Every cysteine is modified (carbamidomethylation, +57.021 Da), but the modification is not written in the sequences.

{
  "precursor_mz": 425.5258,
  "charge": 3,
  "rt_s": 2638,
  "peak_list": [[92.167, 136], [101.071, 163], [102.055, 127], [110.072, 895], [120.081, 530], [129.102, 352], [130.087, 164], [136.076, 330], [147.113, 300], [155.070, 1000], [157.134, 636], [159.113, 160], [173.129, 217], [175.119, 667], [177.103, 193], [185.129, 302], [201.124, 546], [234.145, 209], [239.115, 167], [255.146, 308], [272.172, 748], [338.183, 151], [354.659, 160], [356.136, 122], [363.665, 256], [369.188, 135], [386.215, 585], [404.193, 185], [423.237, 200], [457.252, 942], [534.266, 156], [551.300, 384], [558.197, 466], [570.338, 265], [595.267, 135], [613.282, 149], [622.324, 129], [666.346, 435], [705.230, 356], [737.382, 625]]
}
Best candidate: HW(diox)SDM(ox)LANPR
Estimated confidence: highly likely
Monoisotopic mass: 1273.5510 Da
Explained intensity: 41%
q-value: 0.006
Order taken from the database: H1-W2, S3-D4
Labelled peaks: 110.072 is imm H | 175.119 is y1 | 255.146 is y2-NH3 | 272.172 is y2 | 356.136 is b2 | 369.188 is y3-NH3 | 386.215 is y3 | 404.193 is prec-CH4SO^3 | 457.252 is y4 | 558.197 is b4 | 570.338 is y5 | 705.230 is b5

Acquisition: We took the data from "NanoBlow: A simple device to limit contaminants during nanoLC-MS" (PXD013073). Sample: Mus musculus. Experimental condition: material: brain tryptic digest; dose: 100 ng peptide injected. Cleaved with trypsin. The peptide ions were fragmented by HCD; the mass spectrometer was Q Exactive.